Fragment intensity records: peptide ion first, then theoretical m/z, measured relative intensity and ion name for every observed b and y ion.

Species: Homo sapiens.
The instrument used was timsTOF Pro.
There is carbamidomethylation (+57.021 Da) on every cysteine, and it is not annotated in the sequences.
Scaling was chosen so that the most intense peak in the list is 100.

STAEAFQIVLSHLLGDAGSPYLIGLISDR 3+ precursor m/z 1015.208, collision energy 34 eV
377.18: 92 (y(3)), 617.35: 100 (y(11)(2+)), 660.37: 33 (y(6)), 848.41: 75 (b(8)), 877.46: 96 (b(17)(2+))
905.97: 71 (b(18)(2+)), 949.49: 64 (b(19)(2+)), 1146.65: 66 (y(10))

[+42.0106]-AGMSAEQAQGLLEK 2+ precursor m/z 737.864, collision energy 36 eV
276.16: 100 (y(2)), 389.24: 95 (y(3)), 460.19: 86 (b(5)), 502.32: 78 (y(4)), 973.40: 75 (b(10))
1086.49: 62 (b(11)), 1199.57: 48 (b(12)), 1328.62: 39 (b(13))

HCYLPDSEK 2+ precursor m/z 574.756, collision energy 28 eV
276.16: 29 (y(2)), 363.19: 14 (y(3)), 574.24: 43 (b(4)), 575.27: 100 (y(5)), 786.32: 22 (b(6))
873.36: 17 (b(7))

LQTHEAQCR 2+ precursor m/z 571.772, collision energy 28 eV
242.15: 72 (b(2)), 343.20: 58 (b(3)), 463.21: 72 (y(3)), 800.35: 89 (y(6)), 901.39: 76 (y(7))
968.43: 33 (b(8)), 1029.45: 100 (y(8))

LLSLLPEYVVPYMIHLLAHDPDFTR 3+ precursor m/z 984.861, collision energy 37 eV
427.29: 53 (b(4)), 540.38: 66 (b(5)), 635.31: 64 (y(5)), 913.46: 82 (y(15)(2+)), 929.53: 88 (b(8))
962.99: 100 (y(16)(2+)), 1012.52: 60 (y(17)(2+)), 1207.10: 49 (y(20)(2+))